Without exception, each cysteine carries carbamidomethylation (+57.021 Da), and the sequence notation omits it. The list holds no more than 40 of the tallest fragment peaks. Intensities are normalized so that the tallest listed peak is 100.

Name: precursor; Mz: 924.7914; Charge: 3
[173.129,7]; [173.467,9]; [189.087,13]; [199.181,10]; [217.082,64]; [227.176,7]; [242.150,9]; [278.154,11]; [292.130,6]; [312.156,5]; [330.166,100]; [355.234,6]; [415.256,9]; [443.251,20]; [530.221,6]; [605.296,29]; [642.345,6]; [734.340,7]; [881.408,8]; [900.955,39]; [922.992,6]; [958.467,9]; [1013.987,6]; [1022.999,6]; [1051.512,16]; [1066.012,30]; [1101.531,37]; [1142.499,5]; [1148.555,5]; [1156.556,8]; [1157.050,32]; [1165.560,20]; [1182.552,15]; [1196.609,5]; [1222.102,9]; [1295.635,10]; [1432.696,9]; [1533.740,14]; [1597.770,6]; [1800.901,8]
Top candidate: SELIQASQDPAVTHLMGLFEPTEMK
How sure: 99%
Modifications: none
Chemical formula: C121H194N30O40S2
Calculated monoisotopic mass: 2771.3510 Da
Precursor mass error: +0.5 ppm
Matched intensity: 90%
Backbone bonds with an ion: 16 of 24
Precursor neutral mass: 2771.352 Da
Matched peaks:
- y2+, 278.154
- y5+, 605.296
- y6+, 734.340
- y7+, 881.408
- y9+, 1051.512
- y10+, 1182.552
- y11+, 1295.635
- y12+, 1432.696
- y13+, 1533.740
- y16+, 1800.901
- y16++, 900.955
- y17++, 958.467
- y19++, 1066.012
- y20++, 1101.531
- y21++, 1165.560
- y22++, 1222.102
- b2+, 217.082
- b3+, 330.166
- b4+, 443.251
- b6+, 642.345
- y18-NH3++, 1013.987
- y21-H2O++, 1156.556
- y21-NH3++, 1157.050
- b3-H2O+, 312.156
- a2+, 189.087
- a4+, 415.256
- internal-LI-CO, 199.181
- internal-LI, 227.176
- internal-IQ, 242.150
- internal-LIQ, 355.234

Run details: Experimental condition: organism: mouse gut microbiome with Escherichia coli spike-in; material: feces peptides spiked with E. coli peptides; treatment: 13C-labeled E. coli peptide spike-in; dose: 2 atom% 13C. Digestion of the proteins employed trypsin. For these measurements the instrument was Orbitrap Fusion and fragmentation was done by HCD.